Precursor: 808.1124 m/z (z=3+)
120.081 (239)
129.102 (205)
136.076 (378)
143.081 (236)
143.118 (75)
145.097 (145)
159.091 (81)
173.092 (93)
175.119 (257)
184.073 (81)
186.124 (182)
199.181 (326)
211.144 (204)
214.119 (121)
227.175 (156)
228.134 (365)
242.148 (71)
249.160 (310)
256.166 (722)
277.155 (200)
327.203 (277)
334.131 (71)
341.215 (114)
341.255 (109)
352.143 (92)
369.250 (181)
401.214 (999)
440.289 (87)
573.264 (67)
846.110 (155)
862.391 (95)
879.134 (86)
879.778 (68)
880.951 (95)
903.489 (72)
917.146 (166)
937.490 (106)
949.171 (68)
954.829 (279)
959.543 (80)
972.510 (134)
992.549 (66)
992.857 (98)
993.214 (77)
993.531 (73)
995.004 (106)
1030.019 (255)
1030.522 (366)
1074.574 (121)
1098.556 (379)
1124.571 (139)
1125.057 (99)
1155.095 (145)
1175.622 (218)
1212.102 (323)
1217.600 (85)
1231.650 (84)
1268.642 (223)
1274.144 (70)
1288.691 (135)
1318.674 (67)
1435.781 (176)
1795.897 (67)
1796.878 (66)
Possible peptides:
  IYLGAVVDGVFLTDTAEELLKR	90%
PTMs: none
Elemental formula: C111H180N26O34
Calculated mass: 2421.3155 Da
Mass error: -0.1 ppm
Matched intensity: 19%
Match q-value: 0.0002
Protein match: Carboxylic ester hydrolase (ces3, A0A8P4KE00)
Taxon: Dicentrarchus labrax
Order not fixed by the main ion series: I1-Y2, L3-V6, V7-V10, T15-K21
Fragment ions:
175.119 y1
959.543 y8
1074.574 y9
1175.622 y10
1288.691 y11
1435.781 y12
903.489 y16++
277.155 b2
249.160 a2
120.081 immonium F
136.076 immonium Y

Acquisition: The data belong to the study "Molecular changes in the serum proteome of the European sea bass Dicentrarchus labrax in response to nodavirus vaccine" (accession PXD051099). Origin (species): Dicentrarchus labrax. Sample details: material: blood serum. Protease: trypsin. Measurements were performed with Orbitrap Exploris 480 as the instrument.